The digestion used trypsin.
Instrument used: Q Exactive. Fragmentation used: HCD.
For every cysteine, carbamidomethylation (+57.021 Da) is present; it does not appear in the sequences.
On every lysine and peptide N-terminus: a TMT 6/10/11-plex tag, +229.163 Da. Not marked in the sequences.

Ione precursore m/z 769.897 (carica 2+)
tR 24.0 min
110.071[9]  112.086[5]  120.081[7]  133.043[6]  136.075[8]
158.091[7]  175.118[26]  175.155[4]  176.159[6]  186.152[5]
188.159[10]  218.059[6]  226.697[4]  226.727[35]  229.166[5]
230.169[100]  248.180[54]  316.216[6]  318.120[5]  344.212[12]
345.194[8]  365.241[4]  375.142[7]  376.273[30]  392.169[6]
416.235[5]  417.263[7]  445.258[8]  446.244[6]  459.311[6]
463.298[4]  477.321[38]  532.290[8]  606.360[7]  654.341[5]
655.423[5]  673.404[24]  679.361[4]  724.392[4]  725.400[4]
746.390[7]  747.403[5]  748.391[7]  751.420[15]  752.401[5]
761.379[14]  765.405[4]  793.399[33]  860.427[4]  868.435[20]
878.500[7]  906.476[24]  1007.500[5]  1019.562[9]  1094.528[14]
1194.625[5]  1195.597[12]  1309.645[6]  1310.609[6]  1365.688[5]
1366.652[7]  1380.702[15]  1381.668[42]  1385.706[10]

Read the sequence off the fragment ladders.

For precursor m/z 769.897 and charge 2+: neutral mass 1537.779 Da.

y-ion series, C-terminus onward, starting at 19.018 (water plus a proton):
y1 175.118: +156.100 = R
y3 392.169: +217.051 = possibly C(+57.02) + G
y ion 746.390: +354.221 = residues not identified by this step
y ion 860.427: +114.037 = N
y ion 1007.500: +147.073 = F
y ion 1094.528: +87.028 = S
Final y -> MH+: 444.26 = possibly N + T, or Q + S, after taking off the terminal +229.16

b series read N-terminus first; origin at a proton (1.007):
b1 344.212: +343.205 = N with the terminal +229.16
b2 445.258: +101.046 = T
b3 532.290: +87.032 = S
b4 679.361: +147.071 = F
b5 793.399: +114.038 = N
b6 906.476: +113.077 = L/I
b7 1019.562: +113.086 = L/I

Joining the ladders at b 1019.562 and y 392.169: 128.06 = Q

Partial sequence: NTSFNLLQ<217.051>R. Each L may be isoleucine.

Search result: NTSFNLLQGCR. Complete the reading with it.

217.051 Da is GC[Carbamidomethyl], whose residues add up to 217.052.
Whole peptide: calculated 1537.787 Da, measured 1537.779.

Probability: 0.99
Annotated peaks: 230.169: cleaved tag, 793.399: b5, 175.118: y1, 906.476: b6, 1094.528: y9, 761.379: precursor-NH3++, 1195.597: y10, 344.212: b1, 1019.562: b7, 532.290: b3, 445.258: b2, 417.263: a2, 746.390: y6, 158.091: y1-NH3, 375.142: y3-NH3, 120.081: imm F, 392.169: y3, 316.216: a1, 133.043: imm C(cam), 1007.500: y8, 318.120: y2-NH3, 112.086: imm R-NH3, 747.403: y6 iso1, 860.427: y7, 765.405: a5, 679.361: b4